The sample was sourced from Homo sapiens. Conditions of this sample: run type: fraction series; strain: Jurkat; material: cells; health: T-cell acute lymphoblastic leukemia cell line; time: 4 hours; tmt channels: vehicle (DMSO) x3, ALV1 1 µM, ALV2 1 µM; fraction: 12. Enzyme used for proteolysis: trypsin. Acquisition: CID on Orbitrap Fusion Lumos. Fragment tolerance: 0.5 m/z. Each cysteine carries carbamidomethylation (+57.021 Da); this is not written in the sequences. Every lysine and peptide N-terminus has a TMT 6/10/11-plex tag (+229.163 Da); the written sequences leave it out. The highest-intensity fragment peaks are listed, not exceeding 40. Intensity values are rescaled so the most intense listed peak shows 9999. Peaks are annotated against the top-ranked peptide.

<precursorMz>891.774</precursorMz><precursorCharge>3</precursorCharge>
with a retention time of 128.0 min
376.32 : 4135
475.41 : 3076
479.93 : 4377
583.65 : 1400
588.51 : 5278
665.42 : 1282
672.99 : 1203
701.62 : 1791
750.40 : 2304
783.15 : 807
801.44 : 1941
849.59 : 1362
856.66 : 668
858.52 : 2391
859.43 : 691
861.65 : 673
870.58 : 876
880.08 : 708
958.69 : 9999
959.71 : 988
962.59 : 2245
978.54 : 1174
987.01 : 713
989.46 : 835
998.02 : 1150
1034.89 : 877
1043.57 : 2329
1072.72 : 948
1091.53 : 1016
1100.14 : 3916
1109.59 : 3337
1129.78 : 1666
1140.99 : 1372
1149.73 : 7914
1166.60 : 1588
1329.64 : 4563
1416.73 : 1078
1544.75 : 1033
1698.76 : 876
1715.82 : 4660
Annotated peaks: 376.32 = y1 +K | 475.41 = y2 +V | 588.51 = y3 +L | 701.62 = y4 +I | 861.65 = y5 +C | 958.69 = y6 +P | 479.93 = y6++ | 1072.72 = y7 +N | 1129.78 = y8 +G | 672.99 = y10++ +SQ | 783.15 = y12++ +GY | 856.66 = y13++ +F | 750.40 = b5 | 1109.59 = b8 +PDF | 1166.60 = b9 +G | 1329.64 = b10 +Y | 665.42 = b10++ | 1416.73 = b11 +S | 1544.75 = b12 +Q | 801.44 = b13++ +G | 1715.82 = b14 +N | 858.52 = b14++ | 987.01 = b16++ +PC | 1043.57 = b17++ +I | 1100.14 = b18++ +L | 1149.73 = b19++ +V | 1698.76 = b14-NH3 | 849.59 = b14-H2O++ | 962.59 = b7 or y15++ | 959.71 = y6 isotope
Call: SGM[+15.9949]NDPDFGYSQGNPCILVK 0.99
Elemental formula: C110[13C]8H183N27[15N]2O37S2
Monoisotopic mass: 2672.2980 Da
Source protein: Sodium/potassium-transporting ATPase subunit beta-3 (ATP1B3, P54709)
Species: Homo sapiens
Precursor neutral mass: 2672.300 Da
Cleavage: one end was not made by the enzyme
Order not fixed by the main ion series: S1-D5, P6-D7